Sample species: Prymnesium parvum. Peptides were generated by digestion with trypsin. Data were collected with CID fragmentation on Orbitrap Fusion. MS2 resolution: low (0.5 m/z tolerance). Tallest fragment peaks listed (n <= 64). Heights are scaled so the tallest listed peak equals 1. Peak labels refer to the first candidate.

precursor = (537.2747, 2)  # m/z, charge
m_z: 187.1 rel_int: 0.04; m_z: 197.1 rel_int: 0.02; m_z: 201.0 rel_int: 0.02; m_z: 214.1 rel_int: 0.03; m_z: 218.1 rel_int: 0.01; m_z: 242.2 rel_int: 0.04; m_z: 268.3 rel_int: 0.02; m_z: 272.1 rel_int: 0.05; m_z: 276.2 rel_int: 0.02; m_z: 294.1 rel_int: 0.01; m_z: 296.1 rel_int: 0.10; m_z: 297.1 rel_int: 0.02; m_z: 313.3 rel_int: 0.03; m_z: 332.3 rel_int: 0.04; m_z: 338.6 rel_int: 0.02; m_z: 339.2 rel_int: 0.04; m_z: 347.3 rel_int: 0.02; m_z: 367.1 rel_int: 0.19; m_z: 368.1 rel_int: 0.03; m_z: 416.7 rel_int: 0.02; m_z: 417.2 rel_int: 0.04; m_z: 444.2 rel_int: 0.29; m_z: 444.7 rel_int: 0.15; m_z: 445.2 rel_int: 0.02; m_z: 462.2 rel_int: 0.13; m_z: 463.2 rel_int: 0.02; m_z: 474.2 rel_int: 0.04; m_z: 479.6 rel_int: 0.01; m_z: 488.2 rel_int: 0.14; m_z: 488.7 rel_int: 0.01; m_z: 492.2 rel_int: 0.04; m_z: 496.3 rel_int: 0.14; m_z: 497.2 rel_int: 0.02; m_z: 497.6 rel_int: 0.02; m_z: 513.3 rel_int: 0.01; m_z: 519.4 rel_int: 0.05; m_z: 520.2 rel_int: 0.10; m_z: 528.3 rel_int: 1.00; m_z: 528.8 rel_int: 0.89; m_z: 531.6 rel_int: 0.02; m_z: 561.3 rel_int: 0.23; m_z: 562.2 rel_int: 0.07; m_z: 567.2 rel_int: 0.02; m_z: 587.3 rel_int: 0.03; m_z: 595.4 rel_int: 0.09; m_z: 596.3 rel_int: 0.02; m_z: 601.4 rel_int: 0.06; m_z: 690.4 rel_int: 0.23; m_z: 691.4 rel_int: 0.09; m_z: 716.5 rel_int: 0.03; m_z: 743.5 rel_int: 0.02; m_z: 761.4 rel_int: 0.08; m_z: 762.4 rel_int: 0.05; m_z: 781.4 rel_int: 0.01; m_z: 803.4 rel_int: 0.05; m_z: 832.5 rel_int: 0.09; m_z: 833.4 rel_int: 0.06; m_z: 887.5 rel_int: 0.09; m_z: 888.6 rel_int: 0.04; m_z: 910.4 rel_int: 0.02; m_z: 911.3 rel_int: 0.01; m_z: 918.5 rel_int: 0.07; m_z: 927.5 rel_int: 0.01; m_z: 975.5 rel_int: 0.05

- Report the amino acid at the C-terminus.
  K, that is, lysine.

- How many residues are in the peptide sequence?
  It contains 10 residues.

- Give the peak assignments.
  276.2 y2, 347.3 y3, 462.2 y4, 561.3 y5, 690.4 y6, 761.4 y7, 832.5 y8, 416.7 y8²⁺, 242.2 b2, 313.3 b3, 513.3 b5, 444.2 y4-H2O, 296.1 b3-NH3, 367.1 b4-NH3, 496.3 b5-NH3, 595.4 b6-NH3, 214.1 a2, 528.3 precursor-H2O²⁺, 368.1 b4-NH3 isotope, 463.2 y4 isotope, 497.2 b5-NH3 isotope, 562.2 y5 isotope, 596.3 b6-NH3 isotope, 691.4 y6 isotope

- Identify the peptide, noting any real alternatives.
  QLAAEVDAEK
Estimated confidence: 0.99

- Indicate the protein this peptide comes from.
  PDZ domain-containing protein (AB1Y20_020239, A0AB34JUI5), residues 187 to 196.

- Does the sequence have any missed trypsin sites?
  No, none.

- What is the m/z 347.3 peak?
  m/z 347.3 is assigned as y3, that is, the last 3 residues (AEK), charge 1+.